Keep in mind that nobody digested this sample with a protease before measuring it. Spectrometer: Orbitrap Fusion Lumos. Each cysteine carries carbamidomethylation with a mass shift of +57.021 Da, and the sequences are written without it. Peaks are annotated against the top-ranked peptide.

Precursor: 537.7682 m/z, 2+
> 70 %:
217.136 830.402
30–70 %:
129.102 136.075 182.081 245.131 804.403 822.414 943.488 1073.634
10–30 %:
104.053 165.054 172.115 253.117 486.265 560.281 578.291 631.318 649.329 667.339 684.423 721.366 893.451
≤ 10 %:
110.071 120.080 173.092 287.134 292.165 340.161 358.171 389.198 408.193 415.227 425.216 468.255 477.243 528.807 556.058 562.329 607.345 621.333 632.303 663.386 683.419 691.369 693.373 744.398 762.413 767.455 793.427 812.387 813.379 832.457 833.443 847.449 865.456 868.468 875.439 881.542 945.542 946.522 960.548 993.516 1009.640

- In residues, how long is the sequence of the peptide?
  Residues: 9.

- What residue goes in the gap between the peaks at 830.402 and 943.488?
  The gap is 113.086, which matches leucine or isoleucine (L/I), residue mass 113.084.

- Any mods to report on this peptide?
  Nope.

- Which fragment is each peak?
  y_1 +Y (182.081), y_2 +A (253.117), y_6 (667.339), y_7 +Y (830.402), y_8 +L (943.488), b_2 +ML (245.131), b_3 +Y (408.193), b_6 +KGQ (721.366), b_7 +T (822.414), b_8 +A (893.451), y_6-H2O (649.329), y_7-H2O (812.387), y_7-NH3 (813.379), b_7-H2O (804.403), b_8-H2O (875.439), a_2 (217.136), a_6 (693.373), a_8 (865.456), internal TA (173.092), internal GQT (287.134), internal YK (292.165), internal GQTA (358.171), internal KGQT (415.227), internal YKGQ (477.243), Imm-M (104.053), Imm-Y (136.075)

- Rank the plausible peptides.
  MLYKGQTAY 99%

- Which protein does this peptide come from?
  Zinc finger MYM-type protein 6 (ZMYM6, O95789, Homo sapiens), residues 98 to 106.

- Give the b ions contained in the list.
  b2, b3, b6, b7 and b8.

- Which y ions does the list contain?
  y1, y2, y6, y7 and y8.